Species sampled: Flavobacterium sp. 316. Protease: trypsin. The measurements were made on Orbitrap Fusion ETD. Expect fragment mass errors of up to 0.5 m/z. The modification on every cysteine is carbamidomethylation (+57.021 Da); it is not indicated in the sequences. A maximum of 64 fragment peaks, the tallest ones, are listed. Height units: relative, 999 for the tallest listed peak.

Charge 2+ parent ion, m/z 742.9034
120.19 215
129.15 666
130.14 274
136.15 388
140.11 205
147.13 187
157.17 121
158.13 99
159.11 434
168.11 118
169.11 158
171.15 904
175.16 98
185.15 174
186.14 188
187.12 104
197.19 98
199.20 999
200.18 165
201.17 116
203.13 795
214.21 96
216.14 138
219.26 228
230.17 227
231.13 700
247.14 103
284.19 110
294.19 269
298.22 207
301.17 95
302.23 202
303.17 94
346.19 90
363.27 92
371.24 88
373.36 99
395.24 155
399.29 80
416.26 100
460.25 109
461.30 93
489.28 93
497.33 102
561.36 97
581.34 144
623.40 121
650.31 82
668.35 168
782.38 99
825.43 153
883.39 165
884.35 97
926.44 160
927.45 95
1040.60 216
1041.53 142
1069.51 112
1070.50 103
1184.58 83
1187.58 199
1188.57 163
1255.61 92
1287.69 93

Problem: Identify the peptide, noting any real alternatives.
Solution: VVVFNTSDYSLIK
Match confidence: secure
Next best: none

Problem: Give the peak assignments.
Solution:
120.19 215 immonium F
129.15 666 y1-H2O
130.14 274 unknown
136.15 388 immonium Y
140.11 205 unknown
147.13 187 y1
157.17 121 unknown
158.13 99 unknown
159.11 434 unknown
168.11 118 unknown
169.11 158 unknown
171.15 904 a2
175.16 98 unknown
185.15 174 unknown
186.14 188 unknown
187.12 104 unknown
197.19 98 unknown
199.20 999 b2
200.18 165 unknown
201.17 116 unknown
203.13 795 unknown
214.21 96 unknown
216.14 138 unknown
219.26 228 unknown
230.17 227 unknown
231.13 700 unknown
247.14 103 unknown
284.19 110 unknown
294.19 269 unknown
298.22 207 b3
301.17 95 unknown
302.23 202 unknown
303.17 94 unknown
346.19 90 unknown
363.27 92 unknown
371.24 88 unknown
373.36 99 y3
395.24 155 unknown
399.29 80 unknown
416.26 100 unknown
460.25 109 y4
461.30 93 unknown
489.28 93 unknown
497.33 102 unknown
561.36 97 unknown
581.34 144 unknown
623.40 121 y5
650.31 82 unknown
668.35 168 unknown
782.38 99 unknown
825.43 153 y7
883.39 165 unknown
884.35 97 unknown
926.44 160 y8
927.45 95 y8 isotope
1040.60 216 y9
1041.53 142 y9 isotope
1069.51 112 unknown
1070.50 103 unknown
1184.58 83 unknown
1187.58 199 y10
1188.57 163 y10 isotope
1255.61 92 unknown
1287.69 93 unknown

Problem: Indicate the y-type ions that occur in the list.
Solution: y1, y3, y4, y5, y7, y8, y9 and y10.

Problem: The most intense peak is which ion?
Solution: The annotation at m/z 199.20 is b2, which stands for the first 2 residues (VV), charge 1+.

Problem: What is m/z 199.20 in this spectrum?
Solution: That's b2 at m/z 199.20, in other words the first 2 residues (VV), charge 1+.

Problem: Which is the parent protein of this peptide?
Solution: Alkaline phosphatase (NU08_1986, A0A444W0D1, Flavobacterium anhuiense), residues 128 to 140.